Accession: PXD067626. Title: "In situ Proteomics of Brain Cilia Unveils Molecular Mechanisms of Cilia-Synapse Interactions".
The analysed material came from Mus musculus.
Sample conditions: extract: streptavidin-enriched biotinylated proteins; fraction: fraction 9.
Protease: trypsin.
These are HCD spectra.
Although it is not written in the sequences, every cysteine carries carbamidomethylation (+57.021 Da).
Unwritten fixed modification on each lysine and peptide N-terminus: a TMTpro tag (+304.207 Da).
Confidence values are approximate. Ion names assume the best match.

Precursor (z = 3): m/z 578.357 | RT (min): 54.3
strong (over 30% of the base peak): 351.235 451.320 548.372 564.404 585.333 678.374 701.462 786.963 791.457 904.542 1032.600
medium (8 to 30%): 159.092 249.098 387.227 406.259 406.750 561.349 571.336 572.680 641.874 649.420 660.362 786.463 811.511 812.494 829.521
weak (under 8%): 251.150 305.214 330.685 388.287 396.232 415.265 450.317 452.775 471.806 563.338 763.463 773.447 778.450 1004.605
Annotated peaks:
| m/z | ion |
|---|---|
| 451.320 | y1 +K |
| 564.404 | y2 +L |
| 701.462 | y3 +H |
| 351.235 | y3++ |
| 829.521 | y4 +Q |
| 415.265 | y4++ |
| 471.806 | y5++ +I |
| 678.374 | b5 |
| 791.457 | b6 +L |
| 904.542 | b7 +I |
| 1032.600 | b8 +Q |
| 585.333 | b9++ +H |
| 641.874 | b10++ +L |
| 811.511 | y4-H2O |
| 812.494 | y4-NH3 |
| 406.750 | y4-NH3++ |
| 660.362 | b5-H2O |
| 773.447 | b6-H2O |
| 763.463 | a6 |
| 1004.605 | a8 |
| 572.680 | precursor-NH3+++ |
| 251.150 | internal-HL |
| 305.214 | tag ion |
Best match: SAGGTLIQHLK - 99%
Molecular formula: C65[13C]14H135N17[15N]4O21
Calculated mass: 1732.0492 Da
Intensity explained: 76%
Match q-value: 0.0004
Stretches of unproven order: S1-T5